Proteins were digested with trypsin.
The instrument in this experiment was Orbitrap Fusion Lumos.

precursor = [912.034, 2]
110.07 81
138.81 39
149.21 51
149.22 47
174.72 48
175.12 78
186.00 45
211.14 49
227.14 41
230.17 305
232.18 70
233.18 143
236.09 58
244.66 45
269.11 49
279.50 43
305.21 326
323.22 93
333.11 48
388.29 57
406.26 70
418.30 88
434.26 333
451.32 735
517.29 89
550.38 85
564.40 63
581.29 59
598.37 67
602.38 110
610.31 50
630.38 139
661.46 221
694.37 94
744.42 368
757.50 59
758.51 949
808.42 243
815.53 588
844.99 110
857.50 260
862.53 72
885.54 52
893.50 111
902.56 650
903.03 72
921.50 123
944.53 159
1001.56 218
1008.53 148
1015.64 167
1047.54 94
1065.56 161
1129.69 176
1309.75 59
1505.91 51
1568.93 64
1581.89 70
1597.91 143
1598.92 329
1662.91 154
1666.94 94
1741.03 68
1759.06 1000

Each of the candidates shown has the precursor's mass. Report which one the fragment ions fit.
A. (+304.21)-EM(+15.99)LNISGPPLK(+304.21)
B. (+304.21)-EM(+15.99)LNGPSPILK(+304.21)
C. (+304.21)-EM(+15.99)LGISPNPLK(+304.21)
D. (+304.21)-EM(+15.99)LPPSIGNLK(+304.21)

A.

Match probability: 0.99
Assigned peaks: 451.32 y_1, 564.40 y_2, 661.46 y_3, 758.51 y_4, 815.53 y_5, 902.56 y_6, 1015.64 y_7, 1129.69 y_8, 434.26 b_1, 581.29 b_2, 694.37 b_3, 808.42 b_4, 921.50 b_5, 1008.53 b_6, 1065.56 b_7, 885.54 y_6-NH3, 517.29 b_2-CH4SO, 630.38 b_3-CH4SO, 744.42 b_4-CH4SO, 857.50 b_5-CH4SO, 944.53 b_6-CH4SO, 1001.56 b_7-CH4SO, 1047.54 b_7-H2O, 406.26 a_1, 893.50 a_5, 903.03 prec-H2O^2+, 211.14 internal-PL, 305.21 whole tag